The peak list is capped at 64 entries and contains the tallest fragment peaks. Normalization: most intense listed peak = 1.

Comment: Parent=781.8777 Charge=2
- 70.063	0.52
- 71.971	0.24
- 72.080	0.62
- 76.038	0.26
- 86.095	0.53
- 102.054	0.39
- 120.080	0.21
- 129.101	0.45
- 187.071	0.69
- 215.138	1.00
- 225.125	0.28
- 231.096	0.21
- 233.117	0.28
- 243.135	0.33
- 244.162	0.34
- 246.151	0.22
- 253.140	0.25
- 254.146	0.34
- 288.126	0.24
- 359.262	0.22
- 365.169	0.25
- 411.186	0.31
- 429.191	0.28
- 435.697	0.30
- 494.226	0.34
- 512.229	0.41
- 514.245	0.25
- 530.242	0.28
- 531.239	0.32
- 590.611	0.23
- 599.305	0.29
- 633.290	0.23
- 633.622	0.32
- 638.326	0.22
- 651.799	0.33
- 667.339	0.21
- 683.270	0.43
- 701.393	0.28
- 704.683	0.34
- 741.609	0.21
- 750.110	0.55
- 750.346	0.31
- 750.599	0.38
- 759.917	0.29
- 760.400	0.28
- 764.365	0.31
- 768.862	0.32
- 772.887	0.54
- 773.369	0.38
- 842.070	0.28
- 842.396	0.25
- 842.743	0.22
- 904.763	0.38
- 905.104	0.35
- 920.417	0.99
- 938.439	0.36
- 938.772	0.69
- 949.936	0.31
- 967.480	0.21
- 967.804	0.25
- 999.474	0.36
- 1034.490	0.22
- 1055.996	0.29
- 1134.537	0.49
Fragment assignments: Imm-V = 72.080, Imm-L/I = 86.095, a1+ = 102.054, y1-H2O+ = 129.101, a2+ = 215.138, b2-H2O+ = 225.125, b2+ = 243.135, y3+ = 359.262, b4-H2O+ = 411.186, b4+ = 429.191, b5-H2O+ = 512.229, b5+ = 530.242, y12-H2O++ = 651.799, precursor-NH3++ = 773.369, y8+ = 920.417, y10+ = 1134.537
Putative peptide: ELGETLDDEDSVLK - high
Error: +3.2 ppm | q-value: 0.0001 | From protein: Probable deoxyhypusine synthase (dhs, I3RA05) | Protein positions: 174-187 | Protein's organism: Haloferax mediterranei | Neutral mass: 1561.741 Da | Residues whose order the peaks leave open: E1-L2, G3-E4, D7-S11, V12-K14

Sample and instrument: Sample: Haloferax mediterranei ATCC 33500. Conditions of this sample: strain: R-4 (ATCC 33500); material: membrane fraction (detergent micelles); genotype: wild type; treatment: anaerobic with 50 mM nitrate (denitrifying); time: 6 days anaerobic incubation; medium: 20% salt water with 0.5% yeast extract; extract: Triton X-100 solubilised membrane proteins; method: reversed-phase peptide LC, positive ESI QTOF, Auto MS/MS. Proteolysis was carried out with trypsin. Method used for fragmentation: CID.